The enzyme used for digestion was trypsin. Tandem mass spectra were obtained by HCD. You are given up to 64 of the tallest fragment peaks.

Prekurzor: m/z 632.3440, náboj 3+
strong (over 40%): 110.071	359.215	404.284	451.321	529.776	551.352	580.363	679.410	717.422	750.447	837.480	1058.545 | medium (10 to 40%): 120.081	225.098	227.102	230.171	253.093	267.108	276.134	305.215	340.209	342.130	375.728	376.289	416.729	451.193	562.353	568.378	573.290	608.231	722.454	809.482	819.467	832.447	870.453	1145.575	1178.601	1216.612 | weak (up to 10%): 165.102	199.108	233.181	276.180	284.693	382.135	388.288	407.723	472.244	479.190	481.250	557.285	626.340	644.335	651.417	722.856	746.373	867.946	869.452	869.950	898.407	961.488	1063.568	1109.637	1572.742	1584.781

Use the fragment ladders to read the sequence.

The precursor at m/z 632.3440 with charge 3+ has a neutral mass of 1894.010 Da.

y series | from C-terminus | start H2O + H+ (19.018):
y1 451.321: +432.303 = K(+304.21)
y2 580.363: +129.042 = E
y3 717.422: +137.059 = H
y4 832.447: +115.025 = D
y5 961.488: +129.041 = E
y6 1058.545: +97.057 = P
y7 1145.575: +87.030 = S
y8 1216.612: +71.037 = A
Last y ion to MH+: 678.41 = a gap, left open

We read the b series from the N-terminus, starting from a proton (1.007):
b1 404.284: +403.277 = V with the terminal +304.21
b2 551.352: +147.068 = F
b3 679.410: +128.058 = Q
b4 750.447: +71.037 = A
b5 837.480: +87.033 = S
b7 1063.568: +226.088 = possibly E + P
b8 1178.601: +115.033 = D
From the last b ion to the whole peptide (MH+, less water): 698.41 = a gap, left open

Record: peptide (tmtpro)-VFQASPEDHEK(tmtpro), matched; mass 1894.008 Da, calculated.

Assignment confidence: confident
Identified fragments: 451.32 y1; 580.36 y2; 717.42 y3; 359.22 y3^2+; 832.45 y4; 416.73 y4^2+; 961.49 y5; 481.25 y5^2+; 1058.55 y6; 529.78 y6^2+; 1145.58 y7; 573.29 y7^2+; 1216.61 y8; 746.37 y10^2+; 404.28 b1; 551.35 b2; 679.41 b3; 750.45 b4; 837.48 b5; 1063.57 b7; 1178.60 b8; 722.86 b10^2+; 562.35 y2-H2O; 407.72 y4-H2O^2+; 472.24 y5-H2O^2+; 819.47 b5-H2O; 376.29 a1; 651.42 a3; 722.45 a4; 809.48 a5; 626.34 parent-H2O^3+; 199.11 internal PE-CO; 225.10 internal DH-CO; 227.10 internal PE; 253.09 internal DH; 267.11 internal HE; 276.13 internal FQ; 342.13 internal PED; 382.14 internal EDH; 479.19 internal PEDH; 608.23 internal PEDHE; 110.07 Imm-H; 120.08 Imm-F; 305.22 cleaved tag